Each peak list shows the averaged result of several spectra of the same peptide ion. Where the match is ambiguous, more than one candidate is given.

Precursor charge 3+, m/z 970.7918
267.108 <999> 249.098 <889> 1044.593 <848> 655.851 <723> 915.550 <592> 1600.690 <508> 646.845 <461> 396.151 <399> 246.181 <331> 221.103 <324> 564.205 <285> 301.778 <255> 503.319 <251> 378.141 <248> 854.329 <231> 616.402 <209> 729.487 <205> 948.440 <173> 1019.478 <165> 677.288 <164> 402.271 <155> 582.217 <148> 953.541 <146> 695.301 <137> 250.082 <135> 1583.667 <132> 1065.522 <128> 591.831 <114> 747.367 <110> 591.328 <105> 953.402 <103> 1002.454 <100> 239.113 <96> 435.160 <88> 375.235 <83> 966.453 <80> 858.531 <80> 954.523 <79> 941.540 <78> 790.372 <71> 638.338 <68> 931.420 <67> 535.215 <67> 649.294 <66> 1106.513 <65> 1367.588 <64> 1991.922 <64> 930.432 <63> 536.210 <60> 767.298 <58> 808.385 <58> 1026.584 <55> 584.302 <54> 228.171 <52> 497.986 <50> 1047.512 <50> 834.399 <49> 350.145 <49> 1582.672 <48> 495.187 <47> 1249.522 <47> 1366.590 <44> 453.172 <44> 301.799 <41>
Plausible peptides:
1. YAGQDIVSNASC[Carbamidomethyl]TTN[Deamidated]C[Carbamidomethyl]LAPLAKVINDN	speculative
2. YAGQDIVSNASC[Carbamidomethyl]TTNC[Carbamidomethyl]LAPLAKVINDN[Deamidated]	speculative
3. YAGQDIVSNASC[Carbamidomethyl]TTNC[Carbamidomethyl]LAPLAKVIN[Deamidated]DN	speculative
These differ only in where the modification sits.
Interpreted peaks (top candidate): b5 at 535.215, b7 at 747.367, b8 at 834.399, b9-18 at 930.432, b9-17 at 931.420, b9 at 948.440, b10-17 at 1002.454, b10 at 1019.478, b11 at 1106.513, b12-17 at 1249.522, b13 at 1367.588, b15 at 1583.667

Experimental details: The origin of the sample is Escherichia coli. The spectra were recorded with HCD fragmentation.